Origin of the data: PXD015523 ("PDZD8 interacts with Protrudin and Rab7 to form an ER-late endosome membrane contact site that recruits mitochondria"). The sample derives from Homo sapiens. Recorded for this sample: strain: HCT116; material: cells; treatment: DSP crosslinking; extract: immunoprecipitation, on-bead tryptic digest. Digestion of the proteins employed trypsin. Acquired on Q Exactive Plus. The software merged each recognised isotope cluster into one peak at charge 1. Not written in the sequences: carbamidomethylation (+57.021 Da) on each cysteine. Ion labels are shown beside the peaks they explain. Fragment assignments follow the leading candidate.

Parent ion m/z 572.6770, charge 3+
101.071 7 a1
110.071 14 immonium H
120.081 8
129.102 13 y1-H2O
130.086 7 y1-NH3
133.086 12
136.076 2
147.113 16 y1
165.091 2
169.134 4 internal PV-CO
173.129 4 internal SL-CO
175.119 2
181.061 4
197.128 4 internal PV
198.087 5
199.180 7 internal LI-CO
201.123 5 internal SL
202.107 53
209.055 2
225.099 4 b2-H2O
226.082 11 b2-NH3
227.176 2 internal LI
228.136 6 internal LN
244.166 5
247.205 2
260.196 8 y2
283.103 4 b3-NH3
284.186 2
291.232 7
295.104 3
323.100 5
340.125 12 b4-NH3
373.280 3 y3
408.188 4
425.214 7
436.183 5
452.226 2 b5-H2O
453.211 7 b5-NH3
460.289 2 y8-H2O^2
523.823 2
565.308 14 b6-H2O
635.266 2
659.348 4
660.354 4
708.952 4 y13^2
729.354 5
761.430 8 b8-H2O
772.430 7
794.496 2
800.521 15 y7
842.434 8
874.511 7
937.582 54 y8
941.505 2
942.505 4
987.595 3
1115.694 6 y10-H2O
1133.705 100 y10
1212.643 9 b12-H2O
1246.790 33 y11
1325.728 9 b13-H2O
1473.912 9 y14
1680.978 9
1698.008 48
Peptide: QNGGLIPVHSLNLLLK (prob. 99%)
Chemical formula: C78H134N22O21
Explained intensity: 63%
Backbone bonds with an ion: 9 of 15
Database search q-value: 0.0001
Source protein: Intermembrane lipid transfer protein VPS13A (VPS13A, Q96RL7)
Observed mass: 1715.009 Da
Residues the ladder does not order: Q1-N2, G4-L5, P7-V8, S10-L13